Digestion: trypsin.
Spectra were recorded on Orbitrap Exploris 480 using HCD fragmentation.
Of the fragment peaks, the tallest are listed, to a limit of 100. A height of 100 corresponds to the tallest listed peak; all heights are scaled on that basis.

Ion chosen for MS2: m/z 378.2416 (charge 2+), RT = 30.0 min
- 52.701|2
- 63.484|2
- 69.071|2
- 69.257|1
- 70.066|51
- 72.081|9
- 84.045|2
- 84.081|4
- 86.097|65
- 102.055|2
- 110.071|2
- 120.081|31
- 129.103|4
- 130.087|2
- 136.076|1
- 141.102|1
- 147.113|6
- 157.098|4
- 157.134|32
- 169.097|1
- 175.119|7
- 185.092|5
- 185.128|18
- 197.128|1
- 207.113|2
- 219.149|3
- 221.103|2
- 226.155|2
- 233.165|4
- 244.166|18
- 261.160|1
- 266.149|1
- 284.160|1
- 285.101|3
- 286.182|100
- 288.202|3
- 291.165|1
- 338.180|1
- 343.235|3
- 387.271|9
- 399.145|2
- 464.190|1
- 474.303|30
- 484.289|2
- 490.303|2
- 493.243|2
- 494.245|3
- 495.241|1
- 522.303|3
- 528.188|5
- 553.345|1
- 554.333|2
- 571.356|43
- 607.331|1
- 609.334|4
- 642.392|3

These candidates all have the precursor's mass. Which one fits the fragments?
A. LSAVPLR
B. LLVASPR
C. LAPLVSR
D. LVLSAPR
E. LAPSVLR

It is E, LAPSVLR. b and y ions with a match: 3 for A, 2 for B, 6 for C, 2 for D and 8 for E.

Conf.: 99%
Fragment matches: y5++ (286.182) | Imm-L/I (86.097) | Imm-P (70.066) | y5+ (571.356) | a2+ (157.134) | y4+ (474.303) | b2+ (185.128) | y3+ (387.271) | Imm-V (72.081) | y1+ (175.119) | internal-PS (185.092) | internal-PS-CO (157.098) | y6+ (642.392) | y2+ (288.202) | y5-NH3+ (554.333) | internal-PSV (284.160) | y5-H2O+ (553.345) | internal-AP (169.097) | internal-AP-CO (141.102) | internal-PSV-H2O (266.149)
Likely also present: M[+15.9949]HGGEIFVPK, 3+, precursor 377.53. Ions: y1+ (147.113) | y2+ (244.166) | b2+ (285.101) | y3+ (343.235) | b4+ (399.145) | y4+ (490.303) | b5+ (528.188)